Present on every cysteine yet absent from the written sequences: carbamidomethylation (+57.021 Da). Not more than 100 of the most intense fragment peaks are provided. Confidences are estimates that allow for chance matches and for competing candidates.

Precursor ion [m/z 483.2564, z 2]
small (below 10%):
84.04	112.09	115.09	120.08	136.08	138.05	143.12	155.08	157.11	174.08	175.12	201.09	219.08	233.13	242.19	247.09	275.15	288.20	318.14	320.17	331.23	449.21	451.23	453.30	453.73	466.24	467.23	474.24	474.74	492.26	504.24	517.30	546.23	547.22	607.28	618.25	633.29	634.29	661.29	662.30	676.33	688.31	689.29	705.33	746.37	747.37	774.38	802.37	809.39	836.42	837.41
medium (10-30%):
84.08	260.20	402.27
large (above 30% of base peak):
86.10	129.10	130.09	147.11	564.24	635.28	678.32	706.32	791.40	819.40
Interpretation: RYEDAALK [very high]
PTMs: none
Elemental formula: C42H68N12O14
Calculated mass: 964.4978 Da
Precursor mass error: +0.5 ppm
Matched intensity: 87%
Backbone bonds with an ion: 6 of 7
Protein: ABC transporter B member 25 (KIW84_021583, A0A9D4Y885)
Protein's organism: Pisum sativum
Neutral mass: 964.498 Da
Annotated peaks:
84.04	imm. E-H2O
84.08	imm. K-NH3
86.10	imm. L/I
112.09	imm. R-NH3
129.10	y1-H2O
130.09	y1-NH3
136.08	imm. Y
147.11	y1
242.19	y2-H2O
260.20	y2
318.14	b5++
320.17	b2
331.23	y3
402.27	y4
449.21	b3
474.74	prec-NH3++
517.30	y5
546.23	b4-H2O
547.22	b4-NH3
564.24	b4
607.28	a5
618.25	b5-NH3
635.28	b5
678.32	a6
688.31	b6-H2O
689.29	b6-NH3
706.32	b6
791.40	a7
802.37	b7-NH3
819.40	b7

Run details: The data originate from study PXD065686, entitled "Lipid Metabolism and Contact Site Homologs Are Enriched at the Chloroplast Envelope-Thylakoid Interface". Sample: Lathyrus oleraceus. Digestion of the proteins employed trypsin. Instrument of acquisition: Orbitrap Eclipse.